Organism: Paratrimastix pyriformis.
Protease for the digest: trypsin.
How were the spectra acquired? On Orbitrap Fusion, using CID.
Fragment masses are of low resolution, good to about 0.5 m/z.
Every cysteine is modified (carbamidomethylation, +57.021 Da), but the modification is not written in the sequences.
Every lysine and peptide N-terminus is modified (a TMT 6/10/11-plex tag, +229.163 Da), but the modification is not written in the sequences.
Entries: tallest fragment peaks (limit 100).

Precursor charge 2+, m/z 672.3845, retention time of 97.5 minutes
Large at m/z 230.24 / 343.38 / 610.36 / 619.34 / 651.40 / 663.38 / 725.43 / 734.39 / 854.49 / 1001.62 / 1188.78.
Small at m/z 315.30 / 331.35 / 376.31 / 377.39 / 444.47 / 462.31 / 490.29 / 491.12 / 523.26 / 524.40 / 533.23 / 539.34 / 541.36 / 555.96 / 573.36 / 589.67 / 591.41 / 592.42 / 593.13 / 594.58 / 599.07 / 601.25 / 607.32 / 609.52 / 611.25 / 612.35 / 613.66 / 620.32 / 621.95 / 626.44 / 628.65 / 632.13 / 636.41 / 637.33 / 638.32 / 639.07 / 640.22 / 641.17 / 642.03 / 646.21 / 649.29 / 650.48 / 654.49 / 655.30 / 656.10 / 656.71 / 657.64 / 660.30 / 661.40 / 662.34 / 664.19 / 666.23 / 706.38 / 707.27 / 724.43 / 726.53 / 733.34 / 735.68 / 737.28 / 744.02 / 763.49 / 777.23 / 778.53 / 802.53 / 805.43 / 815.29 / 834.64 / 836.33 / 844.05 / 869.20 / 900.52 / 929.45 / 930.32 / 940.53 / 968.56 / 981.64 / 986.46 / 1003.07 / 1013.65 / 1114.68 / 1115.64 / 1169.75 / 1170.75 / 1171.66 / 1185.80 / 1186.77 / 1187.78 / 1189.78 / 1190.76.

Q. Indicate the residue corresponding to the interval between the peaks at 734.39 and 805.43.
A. The gap equals 71.04 and corresponds to alanine (A), which has a residue mass of 71.04.

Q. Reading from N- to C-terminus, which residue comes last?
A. K, that is, lysine.

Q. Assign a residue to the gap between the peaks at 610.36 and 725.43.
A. Gap 115.07: aspartate (D), residue mass 115.03.

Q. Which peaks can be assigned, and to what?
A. 376.31 is y1 +K | 539.34 is y2 +Y | 610.36 is y3 +A | 725.43 is y4 +D | 854.49 is y5 +E | 1001.62 is y6 +F | 343.38 is b1 +I | 490.29 is b2 +F | 619.34 is b3 +E | 734.39 is b4 +D | 805.43 is b5 +A | 968.56 is b6 +Y | 315.30 is a1 | 462.31 is a2 | 591.41 is a3 | 706.38 is a4 | 940.53 is a6 | 663.38 is prec-H2O++ | 377.39 is y1 iso1 | 491.12 is b2 iso1 | 611.25 is y3 iso1 | 620.32 is b3 iso1 | 726.53 is y4 iso1

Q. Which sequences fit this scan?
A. IFEDAYK [near certain, 99%]